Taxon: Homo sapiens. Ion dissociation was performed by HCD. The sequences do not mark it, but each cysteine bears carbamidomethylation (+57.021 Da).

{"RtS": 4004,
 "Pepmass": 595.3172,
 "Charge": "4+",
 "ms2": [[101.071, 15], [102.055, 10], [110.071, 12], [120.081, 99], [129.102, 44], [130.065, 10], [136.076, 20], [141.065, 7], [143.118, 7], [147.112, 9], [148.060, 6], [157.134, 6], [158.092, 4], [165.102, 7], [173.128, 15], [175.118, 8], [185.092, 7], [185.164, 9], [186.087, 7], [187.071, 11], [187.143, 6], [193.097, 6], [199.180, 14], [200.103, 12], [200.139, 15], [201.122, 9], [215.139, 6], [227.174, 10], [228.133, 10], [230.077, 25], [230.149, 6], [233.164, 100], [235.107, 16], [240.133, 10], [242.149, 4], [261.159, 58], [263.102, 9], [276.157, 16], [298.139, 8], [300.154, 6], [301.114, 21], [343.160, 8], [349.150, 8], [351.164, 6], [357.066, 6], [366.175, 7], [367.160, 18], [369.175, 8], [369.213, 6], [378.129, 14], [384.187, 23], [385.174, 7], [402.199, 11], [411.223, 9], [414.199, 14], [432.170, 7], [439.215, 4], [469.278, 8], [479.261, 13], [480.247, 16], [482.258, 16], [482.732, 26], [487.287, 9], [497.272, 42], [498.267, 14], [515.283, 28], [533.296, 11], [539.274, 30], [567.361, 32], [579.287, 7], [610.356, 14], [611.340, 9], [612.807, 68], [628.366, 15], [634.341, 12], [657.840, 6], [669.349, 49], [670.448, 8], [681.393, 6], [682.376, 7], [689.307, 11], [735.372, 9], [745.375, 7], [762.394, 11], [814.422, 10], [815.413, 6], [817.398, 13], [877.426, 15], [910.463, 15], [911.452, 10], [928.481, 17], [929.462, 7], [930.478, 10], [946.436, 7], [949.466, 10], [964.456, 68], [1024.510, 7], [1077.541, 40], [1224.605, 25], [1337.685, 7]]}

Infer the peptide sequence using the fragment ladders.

The precursor at m/z 595.3172 with charge 4+ has a neutral mass of 2377.240 Da.

Stepping through the y ions from the C-terminus, beginning from water plus a proton (19.018):
y1 148.060: +129.042 = E
y2 276.157: +128.097 = K
y4 533.296: +257.139 = possibly E + K, or R + T
y5 634.341: +101.045 = T
y6 762.394: +128.053 = Q
y7 877.426: +115.032 = D
y8 964.456: +87.030 = S
y9 1077.541: +113.085 = L/I
y10 1224.605: +147.064 = F
y11 1337.685: +113.080 = L/I
What is left from the last y ion to MH+: 1040.56 = residues left unassigned

From the N-terminus, the b series, with one proton (1.007) as its origin:
b2 200.103: +199.096 = possibly A + Q
b4 402.199: +202.096 = possibly A + M, or T + T
b5 515.283: +113.084 = L/I
b6 628.366: +113.083 = L/I
b8 814.422: +186.056 = possibly A + D, or E + G
b9 928.481: +114.059 = N

Given the precursor mass, the b ion at 928.481 and the y ion at 1337.685 break bonds that are 113.09 apart: L/I

Combined: [gap 199.096][gap 202.096]LL[gap 186.056]NLLFLSDQT[gap 257.139]KE. These steps give only the mass of each gap. L = Leu or Ile.

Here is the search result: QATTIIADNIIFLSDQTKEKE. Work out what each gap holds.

Gap 199.096 -> QA (199.096)
Gap 202.096 -> TT (202.095)
Gap 186.056 -> AD (186.064)
Gap 257.139 -> KE (257.138)
Peptide mass: 2377.238 Da (calculated).

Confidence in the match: very high, 99%
Explained peaks: {"101.071": "a(1)", "102.055": "immonium E", "120.081": "immonium F", "148.060": "y(1)", "173.128": "internal-LS-CO", "187.071": "internal-AD", "187.143": "internal-TI-CO", "199.180": "internal-II-CO", "200.103": "b(2)", "200.139": "internal-NI-CO", "201.122": "internal-LS", "215.139": "internal-TI", "227.174": "internal-II", "228.133": "internal-NI", "230.077": "internal-DN", "230.149": "internal-TK", "233.164": "internal-IF-CO", "261.159": "internal-IF", "276.157": "y(2)", "300.154": "internal-IAD", "301.114": "internal-ADN", "343.160": "internal-DNI", "384.187": "b(4)-H2O", "385.174": "b(4)-NH3", "402.199": "b(4)", "414.199": "internal-IADN", "432.170": "internal-SDQT", "439.215": "y(7)^2+", "482.732": "y(8)^2+", "487.287": "a(5)", "497.272": "b(5)-H2O", "515.283": "b(5)", "533.296": "y(4)", "539.274": "y(9)^2+", "610.356": "b(6)-H2O", "611.340": "b(6)-NH3", "612.807": "y(10)^2+", "628.366": "b(6)", "634.341": "y(5)", "669.349": "y(11)^2+", "681.393": "b(7)-H2O", "682.376": "b(7)-NH3", "745.375": "y(6)-NH3", "762.394": "y(6)", "814.422": "b(8)", "877.426": "y(7)", "910.463": "b(9)-H2O", "911.452": "b(9)-NH3", "928.481": "b(9)", "946.436": "y(8)-H2O", "964.456": "y(8)", "1077.541": "y(9)", "1224.605": "y(10)", "1337.685": "y(11)"}